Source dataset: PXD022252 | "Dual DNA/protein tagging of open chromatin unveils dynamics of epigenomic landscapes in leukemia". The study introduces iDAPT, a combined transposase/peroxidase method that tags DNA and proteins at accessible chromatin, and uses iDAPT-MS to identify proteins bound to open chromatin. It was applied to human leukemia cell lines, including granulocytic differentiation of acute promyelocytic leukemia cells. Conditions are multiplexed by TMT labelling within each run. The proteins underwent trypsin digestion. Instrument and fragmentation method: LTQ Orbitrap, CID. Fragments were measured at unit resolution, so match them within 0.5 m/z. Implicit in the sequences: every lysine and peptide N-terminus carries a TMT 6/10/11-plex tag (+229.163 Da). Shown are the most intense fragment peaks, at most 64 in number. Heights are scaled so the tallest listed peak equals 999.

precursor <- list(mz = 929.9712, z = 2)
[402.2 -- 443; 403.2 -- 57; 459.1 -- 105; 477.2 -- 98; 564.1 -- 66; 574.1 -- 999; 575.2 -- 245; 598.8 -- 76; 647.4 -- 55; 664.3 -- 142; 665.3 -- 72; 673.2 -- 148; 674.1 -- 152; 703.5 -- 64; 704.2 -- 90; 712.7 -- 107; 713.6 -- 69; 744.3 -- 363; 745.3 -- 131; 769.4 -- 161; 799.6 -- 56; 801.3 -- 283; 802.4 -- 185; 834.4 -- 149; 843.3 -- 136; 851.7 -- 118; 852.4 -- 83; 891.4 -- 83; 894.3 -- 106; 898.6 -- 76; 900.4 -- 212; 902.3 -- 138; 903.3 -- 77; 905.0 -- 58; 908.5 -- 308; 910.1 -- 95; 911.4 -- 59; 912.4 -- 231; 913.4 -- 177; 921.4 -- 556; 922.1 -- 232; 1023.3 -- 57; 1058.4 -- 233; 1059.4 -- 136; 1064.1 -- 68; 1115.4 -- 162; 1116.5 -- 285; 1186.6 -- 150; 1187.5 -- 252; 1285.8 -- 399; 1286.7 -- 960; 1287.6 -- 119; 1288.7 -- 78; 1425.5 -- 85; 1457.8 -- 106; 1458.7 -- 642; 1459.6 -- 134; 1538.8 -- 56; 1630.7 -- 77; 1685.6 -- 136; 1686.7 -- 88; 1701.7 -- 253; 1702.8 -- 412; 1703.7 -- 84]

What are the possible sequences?
GDGDVAWQHTQLFR
Probability correct: 99%

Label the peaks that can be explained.
b4 = 574.1; b2 = 402.2; y10 = 1285.8; b6 = 744.3; y6 = 801.3; b4 iso1 = 575.2; b8 = 1058.4; b7-H2O or y7-NH3 = 912.4; y6 iso1 = 802.4; y8 = 1115.4; b12++ = 769.4; y9 = 1186.6; b5 = 673.2; y5 = 664.3; b8 iso1 = 1059.4; b6 iso1 = 745.3; y12 = 1457.8; b3 = 459.1; y5 iso1 = 665.3; y7-H2O = 911.4; b2 iso1 = 403.2; y5-NH3 = 647.4

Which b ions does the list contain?
b2, b3, b4, b5, b6, b8 and b12.